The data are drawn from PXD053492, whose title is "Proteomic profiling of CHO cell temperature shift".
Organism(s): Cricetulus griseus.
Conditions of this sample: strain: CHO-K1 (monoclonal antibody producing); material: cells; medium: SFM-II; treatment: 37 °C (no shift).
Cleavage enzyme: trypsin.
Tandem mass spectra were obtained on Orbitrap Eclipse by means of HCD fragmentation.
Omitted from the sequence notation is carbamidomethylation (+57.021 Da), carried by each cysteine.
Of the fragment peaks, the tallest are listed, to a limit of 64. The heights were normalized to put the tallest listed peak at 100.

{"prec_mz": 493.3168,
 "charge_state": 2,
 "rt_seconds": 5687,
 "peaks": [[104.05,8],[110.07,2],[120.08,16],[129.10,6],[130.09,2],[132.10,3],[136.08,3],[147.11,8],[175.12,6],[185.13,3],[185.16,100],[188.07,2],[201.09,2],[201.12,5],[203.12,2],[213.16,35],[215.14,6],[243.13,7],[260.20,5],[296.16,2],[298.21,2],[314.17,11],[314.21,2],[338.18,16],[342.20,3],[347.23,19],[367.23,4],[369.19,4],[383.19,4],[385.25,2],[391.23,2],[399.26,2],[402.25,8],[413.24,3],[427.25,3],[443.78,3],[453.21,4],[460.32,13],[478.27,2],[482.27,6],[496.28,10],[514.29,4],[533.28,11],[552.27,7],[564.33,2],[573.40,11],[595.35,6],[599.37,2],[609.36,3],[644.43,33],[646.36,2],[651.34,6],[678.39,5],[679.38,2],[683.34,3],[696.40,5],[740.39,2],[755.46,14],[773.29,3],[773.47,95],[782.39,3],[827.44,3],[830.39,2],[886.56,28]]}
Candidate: VLEALLSLK
Certainty: firm, 99%
Runners-up: none in contention
PTMs: none; Calculated monoisotopic mass: 984.6219 Da; Cleavages seen: 8 of 8; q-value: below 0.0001; Residues whose order the peaks leave open: none
What each peak is:
a2 185.16
y7 773.47
b2 213.16
y6 644.43
y8 886.56
y3 347.23
y7-H2O 755.46
y4 460.32
y5 573.40
internal LEA 314.17
y1 147.11
internal LE 243.13
y1-H2O 129.10
internal LE-CO 215.14
internal LS 201.12
y2 260.20
internal LEAL 427.25
y8²⁺ 443.78
b3 342.20
b4 413.24
y1-NH3 130.09
internal EA 201.09
a4 385.25
internal ALL 298.21
a3 314.21
internal LEA-H2O 296.16
Looks chimeric with: RPDLLTMVVDYR [z=3] - y1 175.12, y2 338.18, b3 369.19, y3 453.21, b4 482.27, y4 552.27, b5 595.35, y5 651.34, b6 696.40, y6 782.39, b7 827.44